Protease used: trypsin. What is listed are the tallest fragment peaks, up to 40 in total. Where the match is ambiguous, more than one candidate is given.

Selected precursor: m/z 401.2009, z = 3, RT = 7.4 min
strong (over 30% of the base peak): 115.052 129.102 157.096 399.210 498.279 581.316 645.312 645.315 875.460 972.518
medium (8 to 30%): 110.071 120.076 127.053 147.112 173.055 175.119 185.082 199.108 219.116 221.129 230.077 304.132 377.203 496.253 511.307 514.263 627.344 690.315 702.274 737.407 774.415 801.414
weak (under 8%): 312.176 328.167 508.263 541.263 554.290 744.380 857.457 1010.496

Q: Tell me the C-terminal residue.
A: K = lysine.

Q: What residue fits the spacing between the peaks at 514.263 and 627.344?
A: Gap 113.081: leucine or isoleucine (L/I), residue mass 113.084.

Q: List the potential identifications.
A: GGDPTFIHTEK
Confidence: 99%
Runners-up: n/a

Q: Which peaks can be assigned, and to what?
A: y1 = 147.112; y3 = 377.203; y4 = 514.263; y5 = 627.344; y6 = 774.415; y7 = 875.460; y8 = 972.518; b2 = 115.052; b3 = 230.077; y1-H2O = 129.102; y4-H2O = 496.253; y7-H2O = 857.457; immonium H = 110.071

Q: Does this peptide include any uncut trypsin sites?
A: None were missed.

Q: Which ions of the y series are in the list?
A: y1, y3, y4, y5, y6, y7 and y8.

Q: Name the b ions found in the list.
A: b2 and b3.

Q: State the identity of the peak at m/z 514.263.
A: The peak at m/z 514.263 is assigned to y4, which represents the last 4 residues (HTEK), charge 1+.